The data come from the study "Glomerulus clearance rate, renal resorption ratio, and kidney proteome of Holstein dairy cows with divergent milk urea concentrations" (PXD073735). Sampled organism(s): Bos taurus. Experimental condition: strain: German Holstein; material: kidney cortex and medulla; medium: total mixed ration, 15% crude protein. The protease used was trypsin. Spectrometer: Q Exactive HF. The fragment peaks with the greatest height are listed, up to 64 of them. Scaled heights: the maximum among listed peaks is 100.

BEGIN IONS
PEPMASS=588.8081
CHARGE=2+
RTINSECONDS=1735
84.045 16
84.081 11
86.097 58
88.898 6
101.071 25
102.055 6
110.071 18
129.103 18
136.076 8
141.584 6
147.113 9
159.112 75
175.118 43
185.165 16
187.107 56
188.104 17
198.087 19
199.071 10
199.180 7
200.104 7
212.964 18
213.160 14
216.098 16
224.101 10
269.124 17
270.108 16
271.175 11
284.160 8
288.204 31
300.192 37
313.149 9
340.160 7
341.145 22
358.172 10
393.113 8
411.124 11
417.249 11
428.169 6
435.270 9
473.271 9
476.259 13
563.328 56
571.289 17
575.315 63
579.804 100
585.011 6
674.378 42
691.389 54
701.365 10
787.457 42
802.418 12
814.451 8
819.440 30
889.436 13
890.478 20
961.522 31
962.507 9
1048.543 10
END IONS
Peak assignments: 175.118 -> y1, 288.204 -> y2, 435.270 -> y3, 563.328 -> y5, 691.389 -> y6, 819.440 -> y7, 890.478 -> y8, 961.522 -> y9, 1048.543 -> y10, 216.098 -> b2, 358.172 -> b4, 271.175 -> y2-NH3, 802.418 -> y7-NH3, 198.087 -> b2-H2O, 199.071 -> b2-NH3, 269.124 -> b3-H2O, 270.108 -> b3-NH3, 340.160 -> b4-H2O, 341.145 -> b4-NH3, 101.071 -> a1, 188.104 -> a2, 579.804 -> prec-H2O++, 200.104 -> internal-AQ, 84.045 -> imm(Q-NH3), 86.097 -> imm(L/I)
Ranked matches:
1. QSAAQQGAFLR (0.99)
Precursor error: -2.6 ppm
Backbone bonds with an ion: 9 of 10
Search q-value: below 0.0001
Protein: Trafficking protein particle complex subunit 8 (TRAPPC8, A0A3Q1N5L8)
Protein positions: 634-644
Organism: Bos taurus
Order not fixed by the main ion series: G7-A8